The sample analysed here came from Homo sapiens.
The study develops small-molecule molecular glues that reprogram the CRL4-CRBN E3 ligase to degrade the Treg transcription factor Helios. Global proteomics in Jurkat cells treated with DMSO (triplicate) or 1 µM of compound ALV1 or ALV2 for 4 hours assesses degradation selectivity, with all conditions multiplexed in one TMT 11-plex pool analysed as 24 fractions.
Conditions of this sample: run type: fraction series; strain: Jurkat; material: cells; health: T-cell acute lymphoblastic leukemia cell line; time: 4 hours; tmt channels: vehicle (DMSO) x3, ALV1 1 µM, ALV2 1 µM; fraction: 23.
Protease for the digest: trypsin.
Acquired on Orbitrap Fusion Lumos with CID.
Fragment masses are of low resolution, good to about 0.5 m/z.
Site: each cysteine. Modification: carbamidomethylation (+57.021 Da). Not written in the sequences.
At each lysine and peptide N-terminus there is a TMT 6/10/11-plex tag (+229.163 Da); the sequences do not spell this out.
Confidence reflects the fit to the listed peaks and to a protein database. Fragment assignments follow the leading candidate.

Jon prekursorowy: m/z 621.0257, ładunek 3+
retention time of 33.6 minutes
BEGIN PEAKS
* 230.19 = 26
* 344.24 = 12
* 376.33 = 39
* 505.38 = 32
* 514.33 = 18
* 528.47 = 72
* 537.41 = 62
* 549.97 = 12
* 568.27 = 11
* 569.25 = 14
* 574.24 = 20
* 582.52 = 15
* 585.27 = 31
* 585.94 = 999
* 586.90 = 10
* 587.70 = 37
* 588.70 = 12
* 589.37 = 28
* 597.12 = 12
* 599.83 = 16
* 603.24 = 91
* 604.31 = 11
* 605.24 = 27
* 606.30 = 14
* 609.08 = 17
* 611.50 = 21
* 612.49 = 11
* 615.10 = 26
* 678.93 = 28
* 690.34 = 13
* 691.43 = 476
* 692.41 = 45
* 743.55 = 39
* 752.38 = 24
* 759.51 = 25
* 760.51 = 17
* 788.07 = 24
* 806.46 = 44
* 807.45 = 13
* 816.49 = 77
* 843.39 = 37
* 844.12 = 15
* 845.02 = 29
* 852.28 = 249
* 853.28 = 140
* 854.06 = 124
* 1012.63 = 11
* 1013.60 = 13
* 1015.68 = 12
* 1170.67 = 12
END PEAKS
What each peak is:
y1 +K 376.33
y2 +E 505.38
y4 +GE 691.43
y5 +N(deam) 806.46
y10^2+ 759.51
y11^2+ +G 788.07
b5 611.50
b7^2+ +SK 528.47
b8^2+ +N(deam) 585.94
b10^2+ +GE 678.93
b11^2+ +E 743.55
b5 iso1 612.49
y4 iso1 692.41
y5 iso1 807.45
Putative IDs: {"GGPGLSKN(deam)GEEK": "confident"}
PTMs: deamidation on N8; Molecular formula: C72[13C]12H140N17[15N]3O26; Error: -0.5 ppm; Matched intensity: 59%; Bonds covered: 7 of 11; From protein: FYN-binding protein 1 (FYB1, O15117); Residues: 271-282; Taxon: Homo sapiens; Neutral mass: 1860.055 Da